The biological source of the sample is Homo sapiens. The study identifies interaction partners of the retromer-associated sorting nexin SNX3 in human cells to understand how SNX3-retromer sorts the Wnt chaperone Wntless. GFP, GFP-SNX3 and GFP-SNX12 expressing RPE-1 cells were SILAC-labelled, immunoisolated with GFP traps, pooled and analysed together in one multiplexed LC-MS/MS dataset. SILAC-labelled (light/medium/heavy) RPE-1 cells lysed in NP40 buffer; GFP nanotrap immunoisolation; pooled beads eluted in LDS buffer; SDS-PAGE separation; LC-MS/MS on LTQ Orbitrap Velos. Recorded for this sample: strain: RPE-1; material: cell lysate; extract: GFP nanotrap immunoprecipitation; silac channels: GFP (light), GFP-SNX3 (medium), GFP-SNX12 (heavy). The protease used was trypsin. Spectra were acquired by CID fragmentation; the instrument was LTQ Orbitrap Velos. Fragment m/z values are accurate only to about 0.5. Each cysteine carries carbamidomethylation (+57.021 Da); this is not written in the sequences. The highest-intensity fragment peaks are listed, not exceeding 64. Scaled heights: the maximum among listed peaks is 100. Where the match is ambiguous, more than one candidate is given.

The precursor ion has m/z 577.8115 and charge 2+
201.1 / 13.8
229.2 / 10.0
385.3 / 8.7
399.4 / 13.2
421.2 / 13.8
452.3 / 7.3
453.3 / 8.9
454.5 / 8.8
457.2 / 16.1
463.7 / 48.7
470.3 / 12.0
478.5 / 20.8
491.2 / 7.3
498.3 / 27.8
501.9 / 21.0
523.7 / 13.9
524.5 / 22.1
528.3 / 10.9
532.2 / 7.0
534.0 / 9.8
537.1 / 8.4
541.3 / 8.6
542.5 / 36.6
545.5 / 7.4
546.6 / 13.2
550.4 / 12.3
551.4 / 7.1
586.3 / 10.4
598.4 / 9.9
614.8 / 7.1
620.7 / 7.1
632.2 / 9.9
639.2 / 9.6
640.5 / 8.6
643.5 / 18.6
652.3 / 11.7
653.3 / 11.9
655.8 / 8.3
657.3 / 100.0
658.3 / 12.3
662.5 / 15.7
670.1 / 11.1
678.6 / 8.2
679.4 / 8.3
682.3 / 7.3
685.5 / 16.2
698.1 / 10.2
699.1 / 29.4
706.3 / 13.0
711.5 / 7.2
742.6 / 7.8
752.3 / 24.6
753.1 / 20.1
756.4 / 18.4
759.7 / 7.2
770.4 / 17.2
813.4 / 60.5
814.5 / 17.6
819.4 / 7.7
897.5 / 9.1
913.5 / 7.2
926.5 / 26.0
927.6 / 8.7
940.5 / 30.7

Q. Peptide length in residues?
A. Peptide length = 12 residues.

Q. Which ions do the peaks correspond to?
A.
y5 457.2
y6 586.3
y7 657.3
y8 756.4
y9 813.4
y10 926.5
y10++ 463.7
b2 229.2
b4 399.4
b5 498.3
a2 201.1
a5 470.3
y7 13C 658.3
y9 13C 814.5
y10 13C 927.6

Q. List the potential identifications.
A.
1) DIIGVAETGSGK(+8): 0.99

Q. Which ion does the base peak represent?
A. At m/z 657.3: y7, corresponding to the last 7 residues (AETGSGK), charge 1+.

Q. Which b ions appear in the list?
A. b2, b4 and b5.